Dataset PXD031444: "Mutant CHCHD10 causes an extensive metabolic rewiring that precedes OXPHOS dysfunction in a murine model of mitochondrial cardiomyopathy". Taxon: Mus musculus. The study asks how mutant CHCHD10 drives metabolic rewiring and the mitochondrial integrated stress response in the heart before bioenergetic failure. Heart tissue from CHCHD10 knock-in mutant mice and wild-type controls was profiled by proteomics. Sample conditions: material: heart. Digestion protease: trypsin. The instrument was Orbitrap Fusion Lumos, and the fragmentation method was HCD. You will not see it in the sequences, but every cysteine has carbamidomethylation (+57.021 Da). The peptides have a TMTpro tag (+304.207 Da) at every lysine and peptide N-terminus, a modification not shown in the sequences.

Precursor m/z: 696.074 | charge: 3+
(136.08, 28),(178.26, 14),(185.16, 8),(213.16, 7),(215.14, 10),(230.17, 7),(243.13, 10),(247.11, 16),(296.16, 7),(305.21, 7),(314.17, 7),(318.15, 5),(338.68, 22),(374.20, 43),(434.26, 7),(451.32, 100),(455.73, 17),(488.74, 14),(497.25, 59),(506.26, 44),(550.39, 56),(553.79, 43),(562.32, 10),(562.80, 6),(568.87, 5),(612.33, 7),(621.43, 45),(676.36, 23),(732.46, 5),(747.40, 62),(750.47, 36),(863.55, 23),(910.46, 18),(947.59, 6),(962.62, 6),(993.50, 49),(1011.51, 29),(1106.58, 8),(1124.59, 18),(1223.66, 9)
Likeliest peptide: EQNAYTLVIEAVK
Estimated probability: 0.99
Close rivals: nothing close
Modifications: only the fixed ones; Chemical formula: C82[13C]14H158N18[15N]4O28; Theoretical neutral mass: 2085.1967 Da; Protein match: Titin (Ttn, A2ASS6); Residues: 4300-4312; Species: Mus musculus; Observed mass: 2085.200 Da; Order taken from the database: none
Annotated peaks:
136.08	immonium Y
185.16	LV-28 internal
213.16	LV internal
215.14	TL internal
243.13	IE internal
296.16	IEA-18 internal
305.21	whole tag
314.17	IEA internal
434.26	b1
451.32	y1
550.39	y2
562.32	b2
621.43	y3
676.36	b3
732.46	y4-18
747.40	b4
750.47	y4
863.55	y5
910.46	b5
962.62	y6
993.50	b6-18
1011.51	b6
1106.58	b7-18
1124.59	b7
1223.66	b8